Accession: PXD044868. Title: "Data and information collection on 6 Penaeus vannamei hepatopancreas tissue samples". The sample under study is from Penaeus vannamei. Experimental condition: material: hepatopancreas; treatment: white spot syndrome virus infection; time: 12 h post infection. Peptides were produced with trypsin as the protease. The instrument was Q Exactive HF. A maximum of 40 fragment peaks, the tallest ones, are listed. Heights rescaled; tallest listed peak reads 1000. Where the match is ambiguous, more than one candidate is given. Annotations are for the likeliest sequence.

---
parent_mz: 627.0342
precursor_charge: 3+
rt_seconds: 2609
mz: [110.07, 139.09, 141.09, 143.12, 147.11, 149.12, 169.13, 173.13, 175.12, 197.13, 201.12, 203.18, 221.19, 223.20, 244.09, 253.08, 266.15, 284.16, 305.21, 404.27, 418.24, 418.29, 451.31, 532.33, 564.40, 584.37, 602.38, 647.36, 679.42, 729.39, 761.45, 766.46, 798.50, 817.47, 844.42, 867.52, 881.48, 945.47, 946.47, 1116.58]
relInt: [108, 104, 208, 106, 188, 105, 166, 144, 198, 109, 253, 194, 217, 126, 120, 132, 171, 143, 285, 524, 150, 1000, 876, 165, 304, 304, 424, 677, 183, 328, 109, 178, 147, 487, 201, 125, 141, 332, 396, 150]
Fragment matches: 451.31 [y1 +K(itraq8)] | 564.40 [y2 +I] | 679.42 [y3 +N(deam)] | 766.46 [y4 +S] | 881.48 [y5 +N(deam)] | 418.29 [b1 +(itraq8)-L] | 602.38 [b3 +PS] | 798.50 [b5 +PV] | 584.37 [b3-H2O] | 867.52 [b6-H2O] | 266.15 [SPV-H2O internal] | 284.16 [SPV internal]
Candidate: (itraq8)-LPSPVSLN(deam)SN(deam)IK(itraq8) - 0.98
Mods: an iTRAQ 8-plex tag on the N-terminus, deamidation on N8, deamidation on N10 and an iTRAQ 8-plex tag on K12
Precursor error: -6.2 ppm
Intensity explained: 39%
Bonds covered: 8 of 11
Order not fixed by the main ion series: P2-S3, P4-V5, S6-L7